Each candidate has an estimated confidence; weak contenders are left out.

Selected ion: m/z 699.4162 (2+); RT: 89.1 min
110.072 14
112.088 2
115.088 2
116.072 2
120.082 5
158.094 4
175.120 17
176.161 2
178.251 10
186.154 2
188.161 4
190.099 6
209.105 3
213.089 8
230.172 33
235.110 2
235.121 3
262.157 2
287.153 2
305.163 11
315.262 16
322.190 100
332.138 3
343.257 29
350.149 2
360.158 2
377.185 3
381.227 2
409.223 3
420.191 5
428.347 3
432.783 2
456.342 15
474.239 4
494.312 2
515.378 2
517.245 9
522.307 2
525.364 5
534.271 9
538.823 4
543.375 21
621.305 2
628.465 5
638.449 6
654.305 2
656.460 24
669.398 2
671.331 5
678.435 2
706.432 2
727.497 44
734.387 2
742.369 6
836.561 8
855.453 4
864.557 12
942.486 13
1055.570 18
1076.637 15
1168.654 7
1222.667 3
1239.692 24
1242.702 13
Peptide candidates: {"[TMT6plex]-LISIAHPDFR": 0.60, "[TMT6plex]-LISLAHPDFR": 0.40}
The sequence fits with Ile and with Leu.
Precursor neutral mass: 1396.818 Da
Fragment ions (first sequence): Imm-H = 110.072, Imm-R-NH3 = 112.088, Imm-F = 120.082, y1-NH3 = 158.094, y1 = 175.120, int. AH = 209.105, int. PD = 213.089, intact tag = 230.172, int. HP = 235.121, y2-NH3 = 305.163, a1 = 315.262, y2 = 322.190, b1 = 343.257, int. HPD = 350.149, int. PDF = 360.158, int. SIAH = 409.223, y3-NH3 = 420.191, a2 = 428.347, b6++ = 432.783, b2 = 456.342, a3 = 515.378, y4-NH3 = 517.245, b3-H2O = 525.364, y4 = 534.271, b8++ = 538.823, b3 = 543.375, a4 = 628.465, b4-H2O = 638.449, y5-NH3 = 654.305, b4 = 656.460, y5 = 671.331, b5 = 727.497, y6 = 742.369, a6 = 836.561, y7 = 855.453, b6 = 864.557, y8 = 942.486, y9 = 1055.570, b8 = 1076.637

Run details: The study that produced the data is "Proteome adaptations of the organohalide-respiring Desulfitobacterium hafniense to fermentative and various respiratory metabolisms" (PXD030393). In terms of species, the sample is from Desulfitobacterium hafniense DCB-2. Proteins were digested with trypsin. Note that the data were acquired on Orbitrap Fusion Lumos with HCD fragmentation.